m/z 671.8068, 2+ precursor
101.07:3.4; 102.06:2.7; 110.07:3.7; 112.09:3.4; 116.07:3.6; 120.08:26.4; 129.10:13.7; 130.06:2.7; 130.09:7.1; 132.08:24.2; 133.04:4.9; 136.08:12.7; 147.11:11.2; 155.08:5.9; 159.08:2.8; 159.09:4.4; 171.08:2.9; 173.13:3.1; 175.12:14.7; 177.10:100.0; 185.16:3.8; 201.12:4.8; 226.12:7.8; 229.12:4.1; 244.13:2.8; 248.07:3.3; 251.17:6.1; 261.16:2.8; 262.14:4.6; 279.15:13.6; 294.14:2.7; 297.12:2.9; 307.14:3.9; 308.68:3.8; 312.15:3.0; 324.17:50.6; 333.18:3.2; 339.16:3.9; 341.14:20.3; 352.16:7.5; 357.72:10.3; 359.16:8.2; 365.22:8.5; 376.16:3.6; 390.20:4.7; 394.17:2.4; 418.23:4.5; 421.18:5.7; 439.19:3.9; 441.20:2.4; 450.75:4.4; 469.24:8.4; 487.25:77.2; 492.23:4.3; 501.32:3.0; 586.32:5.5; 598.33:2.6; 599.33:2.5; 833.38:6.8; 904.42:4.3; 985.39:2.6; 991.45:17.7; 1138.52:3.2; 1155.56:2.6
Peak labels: 147.11 -> y_1, 262.14 -> y_2, 333.18 -> y_3, 390.20 -> y_4, 487.25 -> y_5, 586.32 -> y_6, 833.38 -> y_8, 904.42 -> y_9, 991.45 -> y_10, 1138.52 -> y_11, 352.16 -> b_2, 439.19 -> b_3, 129.10 -> y_1-H2O, 130.09 -> y_1-NH3, 244.13 -> y_2-H2O, 469.24 -> y_5-H2O, 421.18 -> b_3-H2O, 492.23 -> b_4-H2O, 177.10 -> a_1, 324.17 -> a_2, 155.08 -> internal-PG, 159.08 -> internal-SA, 226.12 -> internal-PGA, 248.07 -> internal-SC[Carbamidomethyl], 341.14 -> internal-PGAD, 120.08 -> F immonium, 133.04 -> C(cam) immonium
Proposed sequence: [Carbamidomethyl]-FFSASC[Carbamidomethyl]VPGADK - probable
Mods: carbamidomethylation on the N-terminus and carbamidomethylation on C6 | Chemical formula: C59H87N15O19S | Share of listed intensity explained: 68% | Bonds covered: 10 of 11 | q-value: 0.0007 | Source protein: Lactotransferrin (LTF, P02788) | Protein's organism: Homo sapiens | Neutral mass: 1341.599 Da

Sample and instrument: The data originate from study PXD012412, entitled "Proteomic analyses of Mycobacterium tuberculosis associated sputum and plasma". The study covers Mycobacterium tuberculosis and Homo sapiens. Digestion enzyme: trypsin. Instrument: Q Exactive (fragmentation by HCD).